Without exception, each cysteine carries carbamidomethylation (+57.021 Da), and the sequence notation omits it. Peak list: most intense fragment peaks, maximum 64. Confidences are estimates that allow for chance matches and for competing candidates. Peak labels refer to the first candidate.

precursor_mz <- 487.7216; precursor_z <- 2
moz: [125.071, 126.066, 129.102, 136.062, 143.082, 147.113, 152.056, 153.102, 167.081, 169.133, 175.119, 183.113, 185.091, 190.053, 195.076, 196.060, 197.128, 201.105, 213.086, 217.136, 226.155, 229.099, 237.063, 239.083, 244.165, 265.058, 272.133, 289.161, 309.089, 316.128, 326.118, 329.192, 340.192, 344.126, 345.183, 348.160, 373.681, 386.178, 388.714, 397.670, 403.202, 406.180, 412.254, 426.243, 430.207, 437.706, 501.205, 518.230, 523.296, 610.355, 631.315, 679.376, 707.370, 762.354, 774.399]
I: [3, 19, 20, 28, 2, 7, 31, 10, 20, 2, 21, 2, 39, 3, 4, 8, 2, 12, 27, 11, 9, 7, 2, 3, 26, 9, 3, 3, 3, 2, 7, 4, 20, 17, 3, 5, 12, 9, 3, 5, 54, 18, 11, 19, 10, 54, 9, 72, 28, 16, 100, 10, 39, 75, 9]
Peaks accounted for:
m/z 175.119: y1 +R
m/z 289.161: y2 +N
m/z 403.202: y3 +N
m/z 518.230: y4 +D
m/z 631.315: y5 +I
m/z 762.354: y6 +M
m/z 430.207: y7^2+ +P
m/z 213.086: b2 +DP
m/z 344.126: b3 +M
m/z 272.133: y2-NH3
m/z 386.178: y3-NH3
m/z 501.205: y4-NH3
m/z 195.076: b2-H2O
m/z 326.118: b3-H2O
m/z 185.091: a2
m/z 316.128: a3
m/z 201.105: internal-PM-CO
m/z 229.099: internal-PM
Proposed peptides:
- DPMIDNNR (99%)
Intensity explained: 50% | Cleavages seen: 7 of 7 | Organism: Homo sapiens | Observed mass: 973.429 Da | Stretches of unproven order: none

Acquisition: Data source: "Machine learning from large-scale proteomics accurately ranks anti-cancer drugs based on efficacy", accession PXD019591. The specimen is from Homo sapiens. Experimental condition: material: cancer cell line. The protein sample was treated with trypsin for digestion. Instrument | Q Exactive Plus.